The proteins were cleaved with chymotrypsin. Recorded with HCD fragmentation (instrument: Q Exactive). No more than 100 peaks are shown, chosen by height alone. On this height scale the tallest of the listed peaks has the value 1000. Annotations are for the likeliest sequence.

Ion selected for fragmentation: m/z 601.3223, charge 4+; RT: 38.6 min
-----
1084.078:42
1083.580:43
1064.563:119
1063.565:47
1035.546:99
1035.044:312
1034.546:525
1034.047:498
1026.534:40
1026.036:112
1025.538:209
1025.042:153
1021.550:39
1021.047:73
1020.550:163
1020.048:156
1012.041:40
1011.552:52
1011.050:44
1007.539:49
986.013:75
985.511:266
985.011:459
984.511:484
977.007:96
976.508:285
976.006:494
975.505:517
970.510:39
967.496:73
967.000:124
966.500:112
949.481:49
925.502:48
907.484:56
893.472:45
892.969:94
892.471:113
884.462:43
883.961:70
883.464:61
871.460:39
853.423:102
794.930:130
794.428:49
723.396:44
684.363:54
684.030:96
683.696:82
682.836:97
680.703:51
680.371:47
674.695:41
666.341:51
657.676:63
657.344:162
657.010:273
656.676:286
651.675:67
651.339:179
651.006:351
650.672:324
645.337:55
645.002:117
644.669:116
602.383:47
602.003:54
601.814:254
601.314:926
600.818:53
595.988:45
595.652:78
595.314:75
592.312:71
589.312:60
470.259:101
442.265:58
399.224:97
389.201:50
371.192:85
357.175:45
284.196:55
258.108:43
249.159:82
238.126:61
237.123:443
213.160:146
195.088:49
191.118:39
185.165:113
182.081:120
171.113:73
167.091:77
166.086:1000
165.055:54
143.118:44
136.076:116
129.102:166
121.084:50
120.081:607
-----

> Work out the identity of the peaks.
- y1 +F, 166.086
- y2 +A, 237.123
- b17++, 892.471
- b17+++, 595.314
- b19++ +PS, 984.511
- b19+++, 656.676
- b20++ +V, 1034.047
- b21++ +V, 1083.580
- b17-H2O++, 883.464
- b19-H2O++, 975.505
- b20-H2O++, 1025.042
- internal-VA-CO, 143.118
- internal-VA, 171.113
- internal-VL-CO, 185.165
- internal-VL, 213.160
- internal-AEG, 258.108
- internal-LEN, 357.175
- imm F, 120.081
- imm F isotope, 121.084
- y1 isotope, 167.091
- y2 isotope, 238.126
- b17+++ isotope, 595.652
- b17+++ 2nd isotope, 595.988
- b19+++ isotope, 657.010
- b19+++ 2nd isotope, 657.344
- b19+++ 3rd isotope, 657.676
- b17-H2O++ isotope, 883.961
- b17-H2O++ 2nd isotope, 884.462
- b17++ isotope, 892.969
- b17++ 2nd isotope, 893.472
- b19-H2O++ isotope, 976.006
- b19-H2O++ 2nd isotope, 976.508
- b19-H2O++ 3rd isotope, 977.007
- b19++ isotope, 985.011
- b19++ 2nd isotope, 985.511
- b19++ 3rd isotope, 986.013
- b20-H2O++ isotope, 1025.538
- b20-H2O++ 2nd isotope, 1026.036
- b20-H2O++ 3rd isotope, 1026.534
- b20++ isotope, 1034.546
- b20++ 2nd isotope, 1035.044
- b20++ 3rd isotope, 1035.546
- b21++ isotope, 1084.078

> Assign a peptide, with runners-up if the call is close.
EGKQAKVLENAEGARTTPSVVAF (99%)